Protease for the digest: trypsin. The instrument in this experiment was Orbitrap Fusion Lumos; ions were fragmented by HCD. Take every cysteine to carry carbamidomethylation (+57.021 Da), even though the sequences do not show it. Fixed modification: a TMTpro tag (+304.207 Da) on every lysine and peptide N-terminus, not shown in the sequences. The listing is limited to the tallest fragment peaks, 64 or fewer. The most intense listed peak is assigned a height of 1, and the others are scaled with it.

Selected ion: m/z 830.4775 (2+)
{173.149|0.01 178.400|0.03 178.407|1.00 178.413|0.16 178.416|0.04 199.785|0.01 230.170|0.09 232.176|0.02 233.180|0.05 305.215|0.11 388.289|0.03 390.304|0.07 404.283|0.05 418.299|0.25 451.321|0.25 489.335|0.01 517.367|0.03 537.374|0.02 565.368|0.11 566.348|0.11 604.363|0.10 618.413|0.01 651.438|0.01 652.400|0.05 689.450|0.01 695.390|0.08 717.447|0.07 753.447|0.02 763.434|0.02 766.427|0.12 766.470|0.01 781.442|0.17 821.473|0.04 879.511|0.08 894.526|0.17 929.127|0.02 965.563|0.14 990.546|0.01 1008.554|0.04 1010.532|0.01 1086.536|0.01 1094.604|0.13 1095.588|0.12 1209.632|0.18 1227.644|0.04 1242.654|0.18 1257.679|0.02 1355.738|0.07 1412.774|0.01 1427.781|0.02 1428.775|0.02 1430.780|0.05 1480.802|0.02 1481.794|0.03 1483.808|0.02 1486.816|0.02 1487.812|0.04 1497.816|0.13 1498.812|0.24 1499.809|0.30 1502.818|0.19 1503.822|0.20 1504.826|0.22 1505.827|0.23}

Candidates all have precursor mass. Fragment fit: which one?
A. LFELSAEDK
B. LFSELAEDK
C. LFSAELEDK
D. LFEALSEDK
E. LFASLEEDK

B = LFSELAEDK. Matched fragment ions of the b and y series: 12 for A, 16 for B, 12 for C, 10 for D and 10 for E.

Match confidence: firm
Fragment annotation: 451.32 [y1]; 418.30 [b1]; 1209.63 [b8]; 1242.65 [y8]; 781.44 [b4]; 894.53 [b5]; 965.56 [b6]; 1094.60 [b7]; 766.43 [y4]; 1095.59 [y7]; 565.37 [b2]; 566.35 [y2]; 305.22 [intact tag]; 879.51 [y5]; 695.39 [y3]; 390.30 [a1]; 652.40 [b3]; 1008.55 [y6]; 821.47 [precursor-18^2+]; 753.45 [a4]; 763.43 [b4-18]; 537.37 [a2]; 990.55 [y6-18]